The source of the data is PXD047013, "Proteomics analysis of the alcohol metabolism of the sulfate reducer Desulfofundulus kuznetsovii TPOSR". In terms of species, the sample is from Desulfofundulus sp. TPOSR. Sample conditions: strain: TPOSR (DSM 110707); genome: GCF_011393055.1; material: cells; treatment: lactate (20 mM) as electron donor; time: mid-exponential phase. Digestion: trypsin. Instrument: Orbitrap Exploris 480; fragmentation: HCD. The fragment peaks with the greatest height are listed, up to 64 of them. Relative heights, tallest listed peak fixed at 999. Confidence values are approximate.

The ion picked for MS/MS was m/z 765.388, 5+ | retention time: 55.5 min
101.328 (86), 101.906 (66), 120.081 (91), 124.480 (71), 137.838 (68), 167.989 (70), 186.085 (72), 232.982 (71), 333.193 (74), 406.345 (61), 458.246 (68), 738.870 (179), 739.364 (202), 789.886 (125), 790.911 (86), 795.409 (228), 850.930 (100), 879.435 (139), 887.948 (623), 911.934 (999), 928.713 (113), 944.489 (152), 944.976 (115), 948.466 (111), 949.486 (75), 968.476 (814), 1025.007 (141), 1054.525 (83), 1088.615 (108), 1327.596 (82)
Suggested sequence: LADDRMMIDRYVVEDLLGQLELSFKDGETHWK [low]
Peak assignments: 120.081: F immonium; 333.193: y(2); 738.870: y(12)²⁺; 739.364: y(6)-H2O; 789.886: b(13)²⁺; 795.409: y(13)²⁺; 850.930: y(14)-NH3²⁺; 879.435: y(15)-NH3²⁺; 887.948: y(15)²⁺; 911.934: b(15)²⁺; 944.489: y(16)²⁺; 968.476: b(16)²⁺; 1025.007: b(17)²⁺